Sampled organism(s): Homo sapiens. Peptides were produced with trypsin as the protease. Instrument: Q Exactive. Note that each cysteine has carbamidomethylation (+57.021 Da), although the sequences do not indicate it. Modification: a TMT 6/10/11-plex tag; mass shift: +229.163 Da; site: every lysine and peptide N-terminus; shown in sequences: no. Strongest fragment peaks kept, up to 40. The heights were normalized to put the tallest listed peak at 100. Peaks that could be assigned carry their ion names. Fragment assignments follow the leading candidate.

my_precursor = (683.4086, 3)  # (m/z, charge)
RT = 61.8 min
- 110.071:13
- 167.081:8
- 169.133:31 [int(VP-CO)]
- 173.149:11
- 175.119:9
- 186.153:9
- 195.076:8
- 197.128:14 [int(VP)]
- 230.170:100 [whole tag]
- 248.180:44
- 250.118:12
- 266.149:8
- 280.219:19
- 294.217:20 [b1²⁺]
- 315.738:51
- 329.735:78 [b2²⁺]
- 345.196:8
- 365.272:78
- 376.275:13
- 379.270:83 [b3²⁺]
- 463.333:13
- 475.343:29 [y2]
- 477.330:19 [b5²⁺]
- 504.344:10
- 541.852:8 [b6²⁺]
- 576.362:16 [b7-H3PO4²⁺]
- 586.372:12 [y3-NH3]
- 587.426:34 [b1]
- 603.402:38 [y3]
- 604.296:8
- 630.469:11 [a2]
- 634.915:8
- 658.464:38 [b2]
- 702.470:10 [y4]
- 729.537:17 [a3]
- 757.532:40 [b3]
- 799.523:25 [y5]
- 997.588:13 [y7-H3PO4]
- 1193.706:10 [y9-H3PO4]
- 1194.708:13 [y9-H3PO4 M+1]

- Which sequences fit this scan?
  KAVPVES(ph)PVQKV, confident, 99%

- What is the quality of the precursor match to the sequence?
  The theoretical m/z is 683.4090, which gives an error of -0.6 ppm.